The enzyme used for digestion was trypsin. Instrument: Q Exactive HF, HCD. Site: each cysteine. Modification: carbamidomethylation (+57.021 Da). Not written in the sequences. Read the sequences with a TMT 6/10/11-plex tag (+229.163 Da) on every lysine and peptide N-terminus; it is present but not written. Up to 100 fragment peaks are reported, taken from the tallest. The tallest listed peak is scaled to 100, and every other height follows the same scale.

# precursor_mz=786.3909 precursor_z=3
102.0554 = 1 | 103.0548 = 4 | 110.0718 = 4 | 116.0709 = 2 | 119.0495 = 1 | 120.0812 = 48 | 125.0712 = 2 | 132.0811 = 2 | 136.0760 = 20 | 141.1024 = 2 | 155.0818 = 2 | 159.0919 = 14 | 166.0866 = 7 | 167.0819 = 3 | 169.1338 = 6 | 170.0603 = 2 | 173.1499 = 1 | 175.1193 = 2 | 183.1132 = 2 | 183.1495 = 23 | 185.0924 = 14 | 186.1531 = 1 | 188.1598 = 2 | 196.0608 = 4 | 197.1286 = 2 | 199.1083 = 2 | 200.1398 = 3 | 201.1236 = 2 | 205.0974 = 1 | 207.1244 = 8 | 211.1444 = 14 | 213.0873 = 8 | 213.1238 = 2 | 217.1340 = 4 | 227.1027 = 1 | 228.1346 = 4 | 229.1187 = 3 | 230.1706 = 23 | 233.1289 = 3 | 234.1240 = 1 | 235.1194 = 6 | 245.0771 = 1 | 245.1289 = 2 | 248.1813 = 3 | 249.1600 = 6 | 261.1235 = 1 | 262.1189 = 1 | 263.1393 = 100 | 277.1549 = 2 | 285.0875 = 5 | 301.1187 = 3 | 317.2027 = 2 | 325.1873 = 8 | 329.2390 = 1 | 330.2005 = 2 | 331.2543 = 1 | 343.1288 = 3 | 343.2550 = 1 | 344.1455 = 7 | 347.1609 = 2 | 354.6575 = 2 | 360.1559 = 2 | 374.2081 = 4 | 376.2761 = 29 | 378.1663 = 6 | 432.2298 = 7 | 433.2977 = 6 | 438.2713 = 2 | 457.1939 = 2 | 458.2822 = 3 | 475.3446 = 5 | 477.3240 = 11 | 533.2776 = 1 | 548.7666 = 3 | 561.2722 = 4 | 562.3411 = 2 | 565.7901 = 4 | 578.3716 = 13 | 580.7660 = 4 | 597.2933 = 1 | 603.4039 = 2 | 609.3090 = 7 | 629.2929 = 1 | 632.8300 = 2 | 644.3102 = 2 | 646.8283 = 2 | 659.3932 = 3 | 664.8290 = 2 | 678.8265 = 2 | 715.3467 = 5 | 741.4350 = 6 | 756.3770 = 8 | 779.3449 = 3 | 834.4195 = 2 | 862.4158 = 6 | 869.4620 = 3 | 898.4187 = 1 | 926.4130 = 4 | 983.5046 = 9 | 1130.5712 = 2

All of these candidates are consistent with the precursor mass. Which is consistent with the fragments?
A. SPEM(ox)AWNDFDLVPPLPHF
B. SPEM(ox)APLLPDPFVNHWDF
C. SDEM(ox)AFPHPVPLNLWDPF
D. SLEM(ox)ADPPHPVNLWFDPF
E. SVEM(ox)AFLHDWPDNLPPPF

The answer is C. Ion types: b and y; matched: 3 for A, 3 for B, 11 for C, 4 for D and 3 for E.

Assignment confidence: 99%
Ions assigned: 263.1393: y2, 120.0812: imm(F), 230.1706: intact tag, 159.0919: imm(W), 983.5046: y8-H2O, 325.1873: int. PLN, 166.0866: y1, 432.2298: b2, 862.4158: b6-CH4SO, 378.1663: y3, 715.3467: b5-CH4SO, 110.0718: imm(H), 926.4130: b6, 580.7660: b8 2+, 561.2722: b3, 779.3449: b5, 644.3102: b4-CH4SO, 438.2713: int. PLNL, 245.1289: y2-H2O, 360.1559: y3-H2O, 678.8265: b10 2+, 317.2027: b1, 898.4187: a6, 533.2776: a3, 102.0554: imm(E), 629.2929: b9 2+